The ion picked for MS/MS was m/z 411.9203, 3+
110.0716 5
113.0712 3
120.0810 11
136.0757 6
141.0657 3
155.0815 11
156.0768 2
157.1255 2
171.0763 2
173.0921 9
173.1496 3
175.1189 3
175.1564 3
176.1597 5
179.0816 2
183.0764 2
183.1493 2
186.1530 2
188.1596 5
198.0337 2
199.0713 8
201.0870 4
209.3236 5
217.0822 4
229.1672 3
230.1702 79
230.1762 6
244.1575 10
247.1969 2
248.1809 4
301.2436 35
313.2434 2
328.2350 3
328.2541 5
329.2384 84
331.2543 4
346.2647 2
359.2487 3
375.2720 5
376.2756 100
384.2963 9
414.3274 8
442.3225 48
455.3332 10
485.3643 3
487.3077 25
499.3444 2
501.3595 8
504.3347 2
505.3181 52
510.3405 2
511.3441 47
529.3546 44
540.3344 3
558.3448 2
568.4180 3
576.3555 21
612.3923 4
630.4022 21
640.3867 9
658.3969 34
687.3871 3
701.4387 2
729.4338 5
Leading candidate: (+229.16)-VISEAEK(+229.16), 99%
Molecular formula: C49[13C]8H98N10[15N]2O17 | Calculated mass: 1232.7382 Da | Precursor error: +0.7 ppm | Explained intensity: 82% | Bond coverage: 6 of 6 | Protein: 3-hydroxyisobutyryl-CoA hydrolase, mitochondrial (HIBCH, Q6NVY1) | Position in protein: 102-108 | Organism: Homo sapiens
Labelled peaks: 173.0921 [internal-EA-CO], 183.0764 [internal-EA-H2O], 199.0713 [internal-SE-H2O], 201.0870 [internal-EA], 217.0822 [internal-SE], 230.1702 [whole tag], 244.1575 [y2-H2O²⁺], 301.2436 [a1], 329.2384 [b1], 359.2487 [y1-NH3], 376.2756 [y1], 414.3274 [a2], 442.3225 [b2], 487.3077 [y2-H2O], 501.3595 [a3], 505.3181 [y2], 511.3441 [b3-H2O], 529.3546 [b3], 558.3448 [y3-H2O], 576.3555 [y3], 630.4022 [a4], 640.3867 [b4-H2O], 658.3969 [b4], 687.3871 [y4-H2O], 701.4387 [a5], 729.4338 [b5]

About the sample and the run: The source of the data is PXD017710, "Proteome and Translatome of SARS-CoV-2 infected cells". Material from Homo sapiens was analysed. Sample conditions: run type: fraction series; material: cells; fraction: 3. The sample was digested using trypsin. These are HCD spectra acquired on Q Exactive HF.